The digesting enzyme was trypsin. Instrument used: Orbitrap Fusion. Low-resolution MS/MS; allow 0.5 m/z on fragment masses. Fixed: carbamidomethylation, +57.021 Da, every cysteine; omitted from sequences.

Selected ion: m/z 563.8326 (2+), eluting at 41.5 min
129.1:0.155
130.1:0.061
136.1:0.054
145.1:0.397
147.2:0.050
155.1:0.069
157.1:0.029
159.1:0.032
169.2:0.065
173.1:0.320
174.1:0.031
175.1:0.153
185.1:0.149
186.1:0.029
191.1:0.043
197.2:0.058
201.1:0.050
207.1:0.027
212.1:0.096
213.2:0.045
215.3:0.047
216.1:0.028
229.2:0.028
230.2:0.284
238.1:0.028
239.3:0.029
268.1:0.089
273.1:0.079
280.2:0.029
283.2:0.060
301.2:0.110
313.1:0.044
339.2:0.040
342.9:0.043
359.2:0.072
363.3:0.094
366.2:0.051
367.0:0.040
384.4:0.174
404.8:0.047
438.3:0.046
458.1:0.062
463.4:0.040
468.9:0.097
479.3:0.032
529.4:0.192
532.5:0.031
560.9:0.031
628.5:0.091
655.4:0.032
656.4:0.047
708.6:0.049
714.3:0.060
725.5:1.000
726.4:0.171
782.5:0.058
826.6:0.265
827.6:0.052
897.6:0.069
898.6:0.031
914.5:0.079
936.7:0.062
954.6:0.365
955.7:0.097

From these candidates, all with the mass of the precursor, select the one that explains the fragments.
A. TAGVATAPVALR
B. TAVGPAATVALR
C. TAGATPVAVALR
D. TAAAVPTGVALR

C, peptide TAGATPVAVALR. Matches (b and y ions) = 7 for A, 5 for B, 13 for C and 5 for D.

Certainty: 0.99
Fragment matches: {"y1": 175.1, "y3": 359.2, "y5": 529.4, "y6": 628.5, "y7": 725.5, "y7++": 363.3, "y8": 826.6, "y9": 897.6, "y10": 954.6, "b2": 173.1, "b3": 230.2, "b4": 301.2, "y10-H2O": 936.7, "y10-H2O++": 468.9, "b2-H2O": 155.1, "b3-H2O": 212.1, "b4-H2O": 283.2, "a2": 145.1, "y7 M+1": 726.4, "y8 M+1": 827.6, "y9 M+1": 898.6, "y10 M+1": 955.7}